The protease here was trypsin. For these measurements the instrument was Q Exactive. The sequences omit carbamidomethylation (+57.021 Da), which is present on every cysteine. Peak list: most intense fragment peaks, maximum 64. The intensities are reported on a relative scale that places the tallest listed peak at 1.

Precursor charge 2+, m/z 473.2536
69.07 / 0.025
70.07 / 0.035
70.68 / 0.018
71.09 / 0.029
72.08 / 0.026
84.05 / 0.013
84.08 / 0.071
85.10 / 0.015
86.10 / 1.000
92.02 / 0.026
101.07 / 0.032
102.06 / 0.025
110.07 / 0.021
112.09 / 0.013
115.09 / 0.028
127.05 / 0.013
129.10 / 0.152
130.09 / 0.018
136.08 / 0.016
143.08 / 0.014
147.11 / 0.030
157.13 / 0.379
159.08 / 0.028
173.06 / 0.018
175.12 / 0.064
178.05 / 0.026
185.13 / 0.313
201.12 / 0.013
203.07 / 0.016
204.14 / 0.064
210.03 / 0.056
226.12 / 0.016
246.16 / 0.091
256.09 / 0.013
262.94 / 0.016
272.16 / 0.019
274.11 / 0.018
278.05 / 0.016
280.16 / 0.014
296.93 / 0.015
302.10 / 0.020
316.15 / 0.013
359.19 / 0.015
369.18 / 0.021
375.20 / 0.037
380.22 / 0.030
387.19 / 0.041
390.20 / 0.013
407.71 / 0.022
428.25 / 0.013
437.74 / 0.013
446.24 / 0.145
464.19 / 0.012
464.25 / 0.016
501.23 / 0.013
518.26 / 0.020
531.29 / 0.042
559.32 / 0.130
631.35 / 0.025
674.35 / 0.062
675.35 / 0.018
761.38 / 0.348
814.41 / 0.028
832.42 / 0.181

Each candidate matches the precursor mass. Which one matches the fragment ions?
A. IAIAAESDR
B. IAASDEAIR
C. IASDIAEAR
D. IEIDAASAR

C fits best.

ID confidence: 0.99
Identified fragments:
- 84.05: imm. E-H2O
- 86.10: imm. L/I
- 102.06: imm. E
- 112.09: imm. R-NH3
- 157.13: a2
- 159.08: internal AS
- 175.12: y1
- 185.13: b2
- 203.07: internal SD
- 246.16: y2
- 256.09: internal ASD-H2O
- 272.16: b3
- 274.11: internal ASD
- 280.16: y5++
- 316.15: internal SDI
- 359.19: a4
- 369.18: b4-H2O
- 375.20: y3
- 387.19: b4
- 407.71: y8-H2O++
- 446.24: y4
- 464.25: parent-H2O++
- 559.32: y5
- 674.35: y6
- 761.38: y7
- 814.41: y8-H2O
- 832.42: y8